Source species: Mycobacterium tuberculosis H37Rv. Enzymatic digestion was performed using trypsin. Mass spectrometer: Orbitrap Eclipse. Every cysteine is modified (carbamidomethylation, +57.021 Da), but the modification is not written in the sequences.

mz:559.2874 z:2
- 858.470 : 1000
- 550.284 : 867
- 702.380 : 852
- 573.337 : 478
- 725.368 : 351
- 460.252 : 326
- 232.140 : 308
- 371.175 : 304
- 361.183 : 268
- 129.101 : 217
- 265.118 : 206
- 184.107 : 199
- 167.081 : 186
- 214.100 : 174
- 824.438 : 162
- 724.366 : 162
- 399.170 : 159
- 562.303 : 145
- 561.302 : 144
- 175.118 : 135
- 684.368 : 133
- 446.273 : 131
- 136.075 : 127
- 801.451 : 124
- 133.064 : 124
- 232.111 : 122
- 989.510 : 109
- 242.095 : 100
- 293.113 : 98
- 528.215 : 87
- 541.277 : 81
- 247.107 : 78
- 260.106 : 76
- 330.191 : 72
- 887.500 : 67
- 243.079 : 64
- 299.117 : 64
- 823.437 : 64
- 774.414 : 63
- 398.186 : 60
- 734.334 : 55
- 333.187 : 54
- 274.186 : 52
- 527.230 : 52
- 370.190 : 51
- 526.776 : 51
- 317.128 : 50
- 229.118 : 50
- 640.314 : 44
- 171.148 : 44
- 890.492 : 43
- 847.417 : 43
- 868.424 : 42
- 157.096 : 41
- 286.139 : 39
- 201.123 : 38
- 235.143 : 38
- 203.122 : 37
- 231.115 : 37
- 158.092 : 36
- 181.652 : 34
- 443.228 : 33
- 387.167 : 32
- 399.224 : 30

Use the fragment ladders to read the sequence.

For precursor m/z 559.2874 and charge 2+: neutral mass 1116.560 Da.

y series, reading in from the C-terminus, initial value water plus a proton (19.018):
y1 175.118: +156.100 = R
y2 232.140: +57.022 = G
y3 361.183: +129.043 = E
y4 460.252: +99.069 = V
y5 573.337: +113.085 = L/I
y6 702.380: +129.043 = E
y7 801.451: +99.071 = V
y8 858.470: +57.019 = G
y9 989.510: +131.040 = M
From the final y ion to the whole peptide (MH+): 128.06 = Q

The b series goes from the N-terminus, and its starting value is a proton (1.007):
b2 260.106: +259.099 = possibly C(+57.02) + V, or M + Q
b3 317.128: +57.022 = G

Peptide match QMGVELVEGR; calc. mass 1116.560 Da. The steps do not tell L from I, so the letters chosen there are not shown by the ladders.

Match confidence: secure, 99%
Peak identities:
175.12	y1
232.14	y2
361.18	y3
460.25	y4
573.34	y5
702.38	y6
801.45	y7
858.47	y8
989.51	y9
260.11	b2
317.13	b3
158.09	y1-NH3
443.23	y4-NH3
684.37	y6-H2O
242.10	b2-H2O
243.08	b2-NH3
299.12	b3-H2O
398.19	b4-H2O
399.17	b4-NH3
527.23	b5-H2O
528.22	b5-NH3
640.31	b6-H2O
868.42	b8-H2O
232.11	a2
550.28	precursor-H2O^2+
129.10	internal-GV-CO
157.10	internal-GV
201.12	internal-VE-CO
229.12	internal-VE
286.14	internal-GVE
399.22	internal-GVEL
Likely interfering peptide: EYVYDLTGR/2 at m/z 558.27, with b2 293.11, y3 333.19, y4 446.27, y5 561.30, y6 724.37, y7 823.44